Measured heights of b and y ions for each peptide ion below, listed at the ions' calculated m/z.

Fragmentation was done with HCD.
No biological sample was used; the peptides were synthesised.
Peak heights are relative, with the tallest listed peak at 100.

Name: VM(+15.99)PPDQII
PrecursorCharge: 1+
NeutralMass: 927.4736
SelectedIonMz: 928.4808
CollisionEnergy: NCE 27
m_z: [247.111,585.324,682.377,684.302,797.386]
I: [2,2,100,3,5]
ann: ["b2","y5","y6","b6","b7"]

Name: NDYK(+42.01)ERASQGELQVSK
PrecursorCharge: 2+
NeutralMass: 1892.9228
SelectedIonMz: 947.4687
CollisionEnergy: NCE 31
m_z: [147.113,230.077,234.145,333.213,393.140,461.272,574.356,660.794,717.336,760.420,781.366,832.934,848.390,919.427,1134.517,1320.582,1433.666,1561.724,1660.792]
I: [15,12,100,54,13,18,39,75,17,10,11,50,13,16,42,78,48,57,37]
ann: ["y1","b2","y2","y3","b3","y4","y5","b11^2+","b12^2+","y7","b13^2+","y14^2+","b6","b7","b9","b11","b12","b13","b14"]

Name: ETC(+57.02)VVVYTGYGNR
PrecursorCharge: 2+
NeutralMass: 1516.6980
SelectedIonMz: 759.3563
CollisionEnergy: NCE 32
m_z: [175.119,231.098,289.162,346.183,391.128,490.197,509.247,566.268,589.265,667.316,688.333,830.379,929.448,1028.516,1127.584,1287.615]
I: [8,4,2,8,27,18,6,28,10,36,1,90,100,90,20,7]
ann: ["y1","b2","y2","y3","b3","b4","y4","y5","b5","y6","b6","y7","y8","y9","y10","y11"]

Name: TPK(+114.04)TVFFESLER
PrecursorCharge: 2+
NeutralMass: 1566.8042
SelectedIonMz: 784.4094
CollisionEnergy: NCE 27
m_z: [175.119,199.108,304.162,441.246,504.278,542.293,633.320,641.362,685.359,733.886,780.389,788.430,927.457,935.499,1026.526,1064.541,1127.573,1151.573,1369.711,1393.700,1466.764]
I: [7,6,2,40,13,15,13,18,58,100,24,9,59,5,40,5,68,2,17,4,2]
ann: ["y1","b2","y2","b3","y4","b4","y5","b5","y10^2+","y11^2+","y6","b6","y7","b7","y8","b8","y9","b9","y10","b11","y11"]

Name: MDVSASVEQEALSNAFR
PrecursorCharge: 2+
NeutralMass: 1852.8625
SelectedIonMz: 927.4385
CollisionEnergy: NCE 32
m_z: [175.119,247.075,322.187,346.143,393.224,433.175,504.212,507.267,591.244,594.299,707.383,778.421,907.463,1035.522,1164.564,1263.633,1350.665,1421.702,1508.734]
I: [18,45,9,12,11,9,4,18,5,26,17,33,27,38,100,38,64,26,24]
ann: ["y1","b2","y2","b3","y3","b4","b5","y4","b6","y5","y6","y7","y8","y9","y10","y11","y12","y13","y14"]

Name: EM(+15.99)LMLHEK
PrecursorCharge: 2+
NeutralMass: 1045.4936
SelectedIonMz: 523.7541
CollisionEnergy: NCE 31
m_z: [147.113,276.155,277.085,329.173,385.715,390.169,413.214,459.233,521.210,526.298,657.339,770.423,900.395,917.458]
I: [18,26,24,4,9,10,64,12,3,79,81,100,4,3]
ann: ["y1","y2","b2","y5^2+","y6^2+","b3","y3","y7^2+","b4","y4","y5","y6","b7","y7"]

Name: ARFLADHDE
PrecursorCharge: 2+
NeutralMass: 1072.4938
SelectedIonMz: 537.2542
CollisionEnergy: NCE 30
m_z: [148.060,228.146,263.087,375.214,400.146,406.214,463.728,488.298,501.736,515.173,559.335,586.210,674.362,699.294,811.421,846.363]
I: [2,4,12,2,15,41,100,5,2,4,11,4,57,3,13,4]
ann: ["y1","b2","y2","b3","y3","b7^2+","b8^2+","b4","y8^2+","y4","b5","y5","b6","y6","b7","y7"]

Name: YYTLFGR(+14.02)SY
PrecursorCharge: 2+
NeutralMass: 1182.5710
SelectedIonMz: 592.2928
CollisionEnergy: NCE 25
m_z: [182.081,269.113,327.134,378.706,428.182,429.229,439.230,496.251,501.756,541.266,643.320,756.404,857.452,915.472,1002.504,1020.515]
I: [1,2,28,2,20,1,1,28,9,1,60,32,100,2,3,10]
ann: ["y1","y2","b2","y6^2+","b3","y7^2+","y3","y4","b8^2+","b4","y5","y6","y7","b7","b8","y8"]

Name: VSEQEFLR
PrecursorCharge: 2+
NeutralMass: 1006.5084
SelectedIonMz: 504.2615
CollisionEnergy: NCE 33
m_z: [175.119,187.108,288.203,435.271,564.314,692.373,821.415,908.447]
I: [100,10,24,32,25,44,19,46]
ann: ["y1","b2","y2","y3","y4","y5","y6","y7"]

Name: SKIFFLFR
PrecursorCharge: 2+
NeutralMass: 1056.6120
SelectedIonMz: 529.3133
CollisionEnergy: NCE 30
m_z: [175.119,216.134,322.187,329.218,435.271,476.287,485.797,582.340,623.355,729.408,842.492]
I: [8,57,5,27,8,6,8,30,1,100,99]
ann: ["y1","b2","y2","b3","y3","b4","y7^2+","y4","b5","y5","y6"]

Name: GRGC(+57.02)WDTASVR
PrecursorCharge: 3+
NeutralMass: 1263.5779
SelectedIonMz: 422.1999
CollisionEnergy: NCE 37
m_z: [175.119,214.130,271.151,274.187,361.219,431.182,432.257,533.304,617.261,648.331,732.288]
I: [93,16,21,28,100,64,93,86,11,22,40]
ann: ["y1","b2","b3","y2","y3","b4","y4","y5","b5","y6","b6"]